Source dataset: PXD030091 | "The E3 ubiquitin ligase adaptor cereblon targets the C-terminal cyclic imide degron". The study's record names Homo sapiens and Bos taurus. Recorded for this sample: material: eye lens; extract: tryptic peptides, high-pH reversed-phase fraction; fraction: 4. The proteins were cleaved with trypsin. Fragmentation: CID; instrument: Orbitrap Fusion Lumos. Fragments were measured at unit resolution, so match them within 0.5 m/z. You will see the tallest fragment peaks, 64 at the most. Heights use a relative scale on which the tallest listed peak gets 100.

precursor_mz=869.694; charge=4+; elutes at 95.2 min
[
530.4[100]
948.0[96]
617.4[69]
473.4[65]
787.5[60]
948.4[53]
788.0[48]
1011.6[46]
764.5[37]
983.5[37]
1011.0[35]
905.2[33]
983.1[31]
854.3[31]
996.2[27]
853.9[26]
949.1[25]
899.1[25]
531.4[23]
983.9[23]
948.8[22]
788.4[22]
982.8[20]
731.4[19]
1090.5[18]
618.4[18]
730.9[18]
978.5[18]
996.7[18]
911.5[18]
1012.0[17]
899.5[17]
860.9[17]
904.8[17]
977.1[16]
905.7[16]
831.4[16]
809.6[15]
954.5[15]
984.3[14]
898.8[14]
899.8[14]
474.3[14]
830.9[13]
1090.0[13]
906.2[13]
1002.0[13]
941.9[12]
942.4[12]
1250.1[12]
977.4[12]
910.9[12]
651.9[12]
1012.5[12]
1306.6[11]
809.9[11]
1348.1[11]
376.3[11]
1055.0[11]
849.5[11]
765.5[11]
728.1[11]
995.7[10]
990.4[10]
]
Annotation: 376.3 -> y(1), 473.4 -> y(2), 530.4 -> y(3), 617.4 -> y(4), 764.5 -> y(5), 978.5 -> y(7), 651.9 -> b(9)^2+, 730.9 -> b(11)^2+, 787.5 -> b(12)^2+, 830.9 -> b(13)^2+, 910.9 -> b(14)^2+, 954.5 -> b(15)^2+, 1011.0 -> b(16)^2+, 1055.0 -> b(17)^2+, 1090.5 -> b(18)^2+, 1306.6 -> b(22)^2+ or y(23)-18^2+, 474.3 -> y(2) isotope, 618.4 -> y(4) isotope, 765.5 -> y(5) isotope
Candidate sequences:
* (+229.16)-YRLPSNVDQSALSC(+57.02)SLSADGM(+15.99)LTFSGPK(+229.16): 99%
Formula: C144[13C]8H245N37[15N]2O49S2
From protein: Alpha-crystallin A chain (CRYAA, P02470)
Location: 118-145
Protein's organism: Bos taurus
Measured neutral mass: 3474.747 Da
Residues the ladder does not order: Y1-Q9, S10-A11, D19-M21, L22-T23